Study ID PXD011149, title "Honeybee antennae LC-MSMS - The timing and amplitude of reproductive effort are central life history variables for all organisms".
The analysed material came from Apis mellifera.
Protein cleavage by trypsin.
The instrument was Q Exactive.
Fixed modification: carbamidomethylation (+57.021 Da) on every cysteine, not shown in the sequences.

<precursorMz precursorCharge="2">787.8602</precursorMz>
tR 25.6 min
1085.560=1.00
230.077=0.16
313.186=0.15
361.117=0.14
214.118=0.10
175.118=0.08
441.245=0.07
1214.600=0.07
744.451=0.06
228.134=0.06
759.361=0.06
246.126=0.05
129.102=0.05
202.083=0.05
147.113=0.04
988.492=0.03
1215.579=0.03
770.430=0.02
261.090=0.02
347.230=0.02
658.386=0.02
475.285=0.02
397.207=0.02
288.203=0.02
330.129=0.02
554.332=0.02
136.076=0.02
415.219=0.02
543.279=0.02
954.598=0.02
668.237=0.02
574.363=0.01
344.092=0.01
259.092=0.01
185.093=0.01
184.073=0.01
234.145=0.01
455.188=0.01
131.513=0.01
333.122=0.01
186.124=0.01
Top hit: NDMEPSNEQEILR
Probability: 0.99
Molecular formula: C63H103N19O26S
Monoisotopic mass: 1573.7042 Da
Backbone bonds with an ion: 7 of 12
Organism: Apis mellifera
Neutral mass: 1573.706 Da
Stretches of unproven order: N1-D2, S6-E8, Q9-I11
Interpreted peaks: y1 = 175.118, y2 = 288.203, y5 = 658.386, y8 = 988.492, y9 = 1085.560, y9^2 = 543.279, y10 = 1214.600, b2 = 230.077, b3 = 361.117, b3-NH3 = 344.092, a2 = 202.083, a3 = 333.122, internal PS = 185.093, internal ME = 261.090